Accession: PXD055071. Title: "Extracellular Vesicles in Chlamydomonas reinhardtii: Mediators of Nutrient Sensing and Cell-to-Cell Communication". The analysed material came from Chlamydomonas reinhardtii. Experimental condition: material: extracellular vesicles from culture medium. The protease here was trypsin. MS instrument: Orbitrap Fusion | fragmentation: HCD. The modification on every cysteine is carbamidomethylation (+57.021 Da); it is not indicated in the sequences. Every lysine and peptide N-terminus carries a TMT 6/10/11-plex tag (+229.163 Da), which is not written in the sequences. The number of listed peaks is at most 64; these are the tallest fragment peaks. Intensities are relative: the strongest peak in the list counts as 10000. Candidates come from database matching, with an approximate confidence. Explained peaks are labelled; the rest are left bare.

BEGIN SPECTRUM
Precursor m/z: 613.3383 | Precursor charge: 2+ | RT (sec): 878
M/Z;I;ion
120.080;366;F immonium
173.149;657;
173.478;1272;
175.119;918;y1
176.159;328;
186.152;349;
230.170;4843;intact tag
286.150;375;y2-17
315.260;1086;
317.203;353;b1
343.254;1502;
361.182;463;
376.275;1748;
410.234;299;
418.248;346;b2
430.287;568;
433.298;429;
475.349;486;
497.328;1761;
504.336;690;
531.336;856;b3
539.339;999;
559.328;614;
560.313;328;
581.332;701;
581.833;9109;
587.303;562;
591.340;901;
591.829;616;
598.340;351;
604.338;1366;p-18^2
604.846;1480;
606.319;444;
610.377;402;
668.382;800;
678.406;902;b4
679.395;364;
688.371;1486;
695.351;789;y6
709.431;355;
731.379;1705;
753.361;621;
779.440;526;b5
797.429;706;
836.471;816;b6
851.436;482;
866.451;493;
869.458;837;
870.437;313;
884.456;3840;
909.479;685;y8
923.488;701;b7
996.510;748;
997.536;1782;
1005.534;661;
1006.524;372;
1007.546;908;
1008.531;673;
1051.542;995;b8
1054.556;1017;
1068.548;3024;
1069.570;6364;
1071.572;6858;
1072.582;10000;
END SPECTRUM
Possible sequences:
  STLFTGSQR: high, 90%
Modified residues: only the fixed ones
Calculated mass: 1224.6665 Da
Error: -3.7 ppm
Explained intensity: 17%
Backbone bonds with an ion: 8 of 8
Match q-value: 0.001
From protein: Aldehyde dehydrogenase domain-containing protein (CHLRE_12g520350v5, A8J5Z8)
Location: 271-279
Species: Chlamydomonas reinhardtii
Order taken from the database: none